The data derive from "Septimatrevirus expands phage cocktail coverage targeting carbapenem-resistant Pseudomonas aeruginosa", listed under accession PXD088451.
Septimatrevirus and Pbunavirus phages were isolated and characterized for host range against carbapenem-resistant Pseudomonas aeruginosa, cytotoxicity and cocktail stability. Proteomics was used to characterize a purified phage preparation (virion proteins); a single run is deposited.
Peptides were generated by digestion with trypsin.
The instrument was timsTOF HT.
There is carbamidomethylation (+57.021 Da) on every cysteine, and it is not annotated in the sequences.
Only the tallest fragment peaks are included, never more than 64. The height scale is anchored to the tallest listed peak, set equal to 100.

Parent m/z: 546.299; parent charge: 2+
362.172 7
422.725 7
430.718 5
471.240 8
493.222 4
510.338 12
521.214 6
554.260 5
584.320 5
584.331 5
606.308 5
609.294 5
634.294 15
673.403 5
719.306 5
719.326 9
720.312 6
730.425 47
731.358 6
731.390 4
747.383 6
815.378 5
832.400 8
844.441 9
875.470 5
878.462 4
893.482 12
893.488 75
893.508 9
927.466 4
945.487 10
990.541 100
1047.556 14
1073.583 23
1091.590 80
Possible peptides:
1. TPYGYHLIK 99%
Mods: none
Molecular formula: C53H78N12O13
Residues whose order the peaks leave open: H6-L7
Assigned peaks: b3 (362.172) | y4 (510.338) | internal YGYH (521.214) | y5 (673.403) | y6 (730.425) | b7 (832.400) | y7 (893.488) | b8-H2O (927.466) | b8 (945.487) | y8 (990.541) | precursor (1091.590)